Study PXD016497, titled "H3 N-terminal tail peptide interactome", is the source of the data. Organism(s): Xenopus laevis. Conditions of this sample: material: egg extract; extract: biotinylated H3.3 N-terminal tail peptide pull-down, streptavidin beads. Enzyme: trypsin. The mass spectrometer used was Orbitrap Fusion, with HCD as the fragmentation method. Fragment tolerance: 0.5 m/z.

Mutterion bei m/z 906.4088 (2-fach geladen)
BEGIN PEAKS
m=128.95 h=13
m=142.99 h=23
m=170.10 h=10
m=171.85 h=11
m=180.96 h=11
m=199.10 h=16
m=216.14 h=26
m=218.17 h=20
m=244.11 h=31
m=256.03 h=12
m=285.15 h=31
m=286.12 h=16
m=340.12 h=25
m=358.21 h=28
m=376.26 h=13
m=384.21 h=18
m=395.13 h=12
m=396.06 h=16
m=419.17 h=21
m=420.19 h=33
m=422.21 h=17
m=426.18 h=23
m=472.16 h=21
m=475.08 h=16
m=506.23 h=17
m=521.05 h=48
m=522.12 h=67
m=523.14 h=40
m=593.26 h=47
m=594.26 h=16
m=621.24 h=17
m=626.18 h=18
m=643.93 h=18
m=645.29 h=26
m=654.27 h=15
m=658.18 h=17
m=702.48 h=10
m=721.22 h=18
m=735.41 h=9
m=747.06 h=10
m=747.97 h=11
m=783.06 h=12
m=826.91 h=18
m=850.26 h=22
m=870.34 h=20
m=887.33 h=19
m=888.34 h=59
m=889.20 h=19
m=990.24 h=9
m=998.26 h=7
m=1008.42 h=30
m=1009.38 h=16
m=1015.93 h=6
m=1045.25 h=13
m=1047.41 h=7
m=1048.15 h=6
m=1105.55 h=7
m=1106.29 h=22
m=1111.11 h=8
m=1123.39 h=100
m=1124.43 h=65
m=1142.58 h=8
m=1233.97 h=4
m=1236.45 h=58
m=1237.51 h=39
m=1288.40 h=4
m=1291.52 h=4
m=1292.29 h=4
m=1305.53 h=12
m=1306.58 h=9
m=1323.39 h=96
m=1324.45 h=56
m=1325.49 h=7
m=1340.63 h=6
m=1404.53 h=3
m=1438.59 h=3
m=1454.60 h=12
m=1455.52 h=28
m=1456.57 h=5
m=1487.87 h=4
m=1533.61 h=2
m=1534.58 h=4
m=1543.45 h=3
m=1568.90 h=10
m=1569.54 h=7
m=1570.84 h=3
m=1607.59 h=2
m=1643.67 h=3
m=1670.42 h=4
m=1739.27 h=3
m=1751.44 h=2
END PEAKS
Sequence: AATNMSLDTGEQSSNSAK
Est. probability: 99%
PTMs: none
Molecular formula: C70H118N22O32S
Monoisotopic mass: 1810.8003 Da
Precursor error: +1.5 ppm
Share of listed intensity explained: 53%
Bond coverage: 13 of 17
Taxon: Xenopus laevis
Precursor neutral mass: 1810.803 Da
Stretches of unproven order: T9-G10, N15-S16, A17-K18
Annotation: 128.95 y1-H2O+; 142.99 b2+; 216.14 a3+; 218.17 y2+; 244.11 b3+; 340.12 b4-H2O+; 358.21 b4+; 419.17 y4+; 472.16 b5-NH3+; 506.23 y5+; 593.26 y6+; 594.26 y6+ M+1; 721.22 y7+; 850.26 y8+; 887.33 b9-H2O+; 888.34 b9-NH3+; 889.20 b9-NH3+ M+1; 1008.42 y10+; 1009.38 y10+ M+1; 1105.55 y11-H2O+; 1123.39 y11+; 1124.43 y11+ M+1; 1236.45 y12+; 1237.51 y12+ M+1; 1288.40 b13-H2O+; 1305.53 y13-H2O+; 1323.39 y13+; 1324.45 y13+ M+1; 1454.60 y14+